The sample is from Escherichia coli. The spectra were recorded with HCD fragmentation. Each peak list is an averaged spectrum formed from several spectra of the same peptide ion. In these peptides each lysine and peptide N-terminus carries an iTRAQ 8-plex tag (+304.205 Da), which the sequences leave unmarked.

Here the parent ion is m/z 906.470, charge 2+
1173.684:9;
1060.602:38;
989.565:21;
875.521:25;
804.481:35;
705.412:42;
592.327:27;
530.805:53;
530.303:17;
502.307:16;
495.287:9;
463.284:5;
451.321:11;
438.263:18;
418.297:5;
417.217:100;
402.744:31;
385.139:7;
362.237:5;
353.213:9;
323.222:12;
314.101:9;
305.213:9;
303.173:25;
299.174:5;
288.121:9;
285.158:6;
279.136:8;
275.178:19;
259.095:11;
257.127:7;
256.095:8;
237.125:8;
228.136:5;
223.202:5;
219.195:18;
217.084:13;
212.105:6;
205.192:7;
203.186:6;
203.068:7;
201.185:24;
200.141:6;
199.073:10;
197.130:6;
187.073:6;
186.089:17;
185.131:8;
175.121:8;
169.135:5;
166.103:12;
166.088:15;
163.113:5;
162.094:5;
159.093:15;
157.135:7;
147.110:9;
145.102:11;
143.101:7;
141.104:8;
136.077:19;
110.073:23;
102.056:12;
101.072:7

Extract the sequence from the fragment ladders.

For the precursor at m/z 906.470 in charge state 2+, the neutral mass is 1810.925 Da.

b ladder, starting at 1.007 for a proton, read from the N-terminus:
b1 362.237: +361.230 = G with the terminal +304.21
b2 463.284: +101.047 = T
b3 592.327: +129.043 = E
b4 705.412: +113.085 = L/I
b5 804.481: +99.069 = V
b6 875.521: +71.040 = A
b7 989.565: +114.044 = N
b8 1060.602: +71.037 = A
b9 1173.684: +113.082 = L/I
The last b ion falls 620.24 short of MH+ minus water, which corresponds to a gap, left open

What the steps support is GTELVANAL{620.24}; they leave the rest open. L stands for leucine or isoleucine, which have the same mass.

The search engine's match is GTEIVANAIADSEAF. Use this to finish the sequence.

620.24: ADSEAF, 620.244 by calculation
Its calculated mass is 1810.926 Da, and the precursor gives 1810.925.

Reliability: very strong, 99%
Assigned peaks: 705.412 (b4); 1060.602 (b8); 804.481 (b5); 592.327 (b3); 875.521 (b6); 989.565 (b7); 166.088 (y1); 102.056 (imm E); 305.213 (cleaved tag); 1173.684 (b9); 288.121 (internal SEA); 237.125 (y2); 257.127 (internal ANA); 285.158 (internal VAN); 463.284 (b2); 362.237 (b1); 299.174 (internal NAI)